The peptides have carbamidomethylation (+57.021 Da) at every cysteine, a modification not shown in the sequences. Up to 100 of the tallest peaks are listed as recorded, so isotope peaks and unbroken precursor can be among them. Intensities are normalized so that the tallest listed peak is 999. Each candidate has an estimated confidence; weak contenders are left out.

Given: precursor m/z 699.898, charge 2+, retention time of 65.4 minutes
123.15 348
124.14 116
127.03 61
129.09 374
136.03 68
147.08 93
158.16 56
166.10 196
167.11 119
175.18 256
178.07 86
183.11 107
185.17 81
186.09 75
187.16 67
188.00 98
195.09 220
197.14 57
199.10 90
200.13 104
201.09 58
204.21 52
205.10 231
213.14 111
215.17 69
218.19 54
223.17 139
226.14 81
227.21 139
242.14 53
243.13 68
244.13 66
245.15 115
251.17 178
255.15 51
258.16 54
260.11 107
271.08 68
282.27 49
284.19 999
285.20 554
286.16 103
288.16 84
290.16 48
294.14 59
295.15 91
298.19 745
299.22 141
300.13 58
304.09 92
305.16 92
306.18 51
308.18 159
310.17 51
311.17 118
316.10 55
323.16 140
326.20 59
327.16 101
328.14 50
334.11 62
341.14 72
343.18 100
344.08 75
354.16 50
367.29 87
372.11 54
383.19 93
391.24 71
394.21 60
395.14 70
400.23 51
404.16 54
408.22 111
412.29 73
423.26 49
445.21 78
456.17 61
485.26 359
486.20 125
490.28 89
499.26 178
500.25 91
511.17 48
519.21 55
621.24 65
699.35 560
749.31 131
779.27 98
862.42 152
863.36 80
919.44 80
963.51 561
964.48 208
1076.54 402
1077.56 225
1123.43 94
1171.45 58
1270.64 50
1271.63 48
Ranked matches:
  KGHLTLQMTTLR (0.90)
Modifications: none
Elemental formula: C60H107N19O17S
Bonds covered: 10 of 11
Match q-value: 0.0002
From protein: Phenylalanine--tRNA ligase alpha subunit (pheS, P67037)
Peak assignments: y8 = 963.51, y9 = 1076.54, y1 = 175.18, y9+i = 1077.56, y8+i = 964.48, y7 = 862.42, b3 = 323.16, y6 = 749.31, a4 = 408.22, b3-H2O = 305.16, a3 = 295.15, y4 = 490.28, y2 = 288.16, y7+i = 863.36, b2 = 186.09, y2-NH3 = 271.08, y5 = 621.24, b5-H2O = 519.21, y3-NH3 = 372.11, y11 = 1270.64, y11+i = 1271.63

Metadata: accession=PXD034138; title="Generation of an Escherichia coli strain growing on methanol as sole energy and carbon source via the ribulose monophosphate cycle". Sampled organism(s): Escherichia coli. The study compares the proteome of an ancestral methanol-dependent Escherichia coli strain (BW25113 ΔfrmA ΔtpiA expressing mdh, hps and phi) grown on methanol plus pyruvate with that of an evolved synthetic methylotroph grown on methanol alone. Five biological replicate cultures per strain were harvested at mid-exponential phase and analysed by label-free proteomics. Conditions of this sample: material: cells. Cleaved with trypsin. Acquisition instrument: Orbitrap Fusion Lumos. Fragment m/z values are accurate only to about 0.5.